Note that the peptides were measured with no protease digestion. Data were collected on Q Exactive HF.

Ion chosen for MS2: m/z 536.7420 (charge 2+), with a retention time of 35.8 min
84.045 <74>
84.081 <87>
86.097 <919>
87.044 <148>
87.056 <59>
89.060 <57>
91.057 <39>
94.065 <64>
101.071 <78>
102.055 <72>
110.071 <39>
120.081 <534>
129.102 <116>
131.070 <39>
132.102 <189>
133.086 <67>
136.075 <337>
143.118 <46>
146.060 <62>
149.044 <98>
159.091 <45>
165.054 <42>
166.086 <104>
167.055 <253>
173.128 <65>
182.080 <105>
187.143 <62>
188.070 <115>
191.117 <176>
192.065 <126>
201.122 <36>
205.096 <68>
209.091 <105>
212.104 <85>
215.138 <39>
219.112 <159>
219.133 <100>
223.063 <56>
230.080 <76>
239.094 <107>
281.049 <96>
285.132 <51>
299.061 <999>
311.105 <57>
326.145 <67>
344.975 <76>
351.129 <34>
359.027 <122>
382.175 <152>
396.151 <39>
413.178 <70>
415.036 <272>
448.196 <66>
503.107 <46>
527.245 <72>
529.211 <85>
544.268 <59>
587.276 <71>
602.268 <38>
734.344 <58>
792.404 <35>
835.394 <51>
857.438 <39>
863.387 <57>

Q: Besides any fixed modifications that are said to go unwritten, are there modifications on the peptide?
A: Yes, it carries oxidation on M4.

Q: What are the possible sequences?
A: FAYM[Oxidation]PNNSL (confidence 0.99)

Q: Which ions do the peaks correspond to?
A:
- 86.097: immonium L/I
- 87.056: immonium N
- 120.081: immonium F
- 132.102: y1
- 136.075: immonium Y
- 191.117: a2
- 201.122: y2-H2O
- 219.112: b2
- 219.133: y2
- 326.145: PNN internal
- 382.175: b3
- 413.178: PNNS internal
- 527.245: y5-NH3
- 529.211: b4
- 544.268: y5

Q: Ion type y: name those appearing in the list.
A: y1, y2 and y5.

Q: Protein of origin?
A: Transmembrane protein 214 (TMEM214, Q6NUQ4), residues 326 to 334.

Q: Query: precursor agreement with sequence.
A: The computed m/z is 536.7420; the error is therefore -0.1 ppm.